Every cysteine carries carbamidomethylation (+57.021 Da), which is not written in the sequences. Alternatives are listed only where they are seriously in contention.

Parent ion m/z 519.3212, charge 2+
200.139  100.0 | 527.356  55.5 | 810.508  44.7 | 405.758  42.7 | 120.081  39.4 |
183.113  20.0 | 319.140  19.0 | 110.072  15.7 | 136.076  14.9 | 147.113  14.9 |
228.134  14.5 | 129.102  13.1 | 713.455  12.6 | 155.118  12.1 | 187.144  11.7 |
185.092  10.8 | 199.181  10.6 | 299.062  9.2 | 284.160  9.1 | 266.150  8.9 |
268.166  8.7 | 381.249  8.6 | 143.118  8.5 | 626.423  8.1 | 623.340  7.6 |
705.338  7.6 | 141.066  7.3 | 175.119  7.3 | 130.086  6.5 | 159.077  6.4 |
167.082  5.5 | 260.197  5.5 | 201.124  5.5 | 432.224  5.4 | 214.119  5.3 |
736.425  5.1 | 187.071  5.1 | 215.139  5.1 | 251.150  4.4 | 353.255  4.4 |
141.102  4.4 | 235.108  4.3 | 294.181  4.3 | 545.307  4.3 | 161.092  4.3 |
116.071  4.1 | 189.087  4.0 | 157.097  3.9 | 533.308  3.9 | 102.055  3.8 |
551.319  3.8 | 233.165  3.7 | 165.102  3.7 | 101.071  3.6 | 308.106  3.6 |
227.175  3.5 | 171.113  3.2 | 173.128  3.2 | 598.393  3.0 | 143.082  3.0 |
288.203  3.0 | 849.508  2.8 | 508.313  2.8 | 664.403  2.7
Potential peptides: {"NLPSVPGLLK": "99%"}
Mass error: -0.2 ppm | Intensity explained: 58% | Cleavages seen: 6 of 9 | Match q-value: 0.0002 | Organism: Mus musculus | Neutral mass: 1036.628 Da
Labelled peaks: 147.113 y1; 260.197 y2; 527.356 y5; 626.423 y6; 713.455 y7; 810.508 y8; 405.758 y8 2+; 228.134 b2; 129.102 y1-H2O; 130.086 y1-NH3; 200.139 a2; 143.118 int GL-CO; 157.097 int PS-CO; 167.082 int PS-H2O; 171.113 int GL; 185.092 int PS; 199.181 int LL-CO; 227.175 int LL; 266.150 int PSV-H2O; 268.166 int PGL; 284.160 int PSV; 381.249 int PGLL; 551.319 int PSVPGL

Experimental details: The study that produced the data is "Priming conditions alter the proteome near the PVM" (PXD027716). Organism of origin: Mus musculus. Sample details: strain: T. gondii ME49 expressing GFP and luciferase; material: bone marrow-derived dendritic cells; treatment: Toxoplasma gondii infection; time: 2 h post-infection. Digestion enzyme: trypsin. Peptides were fragmented with HCD and the spectra were recorded on Q Exactive HF.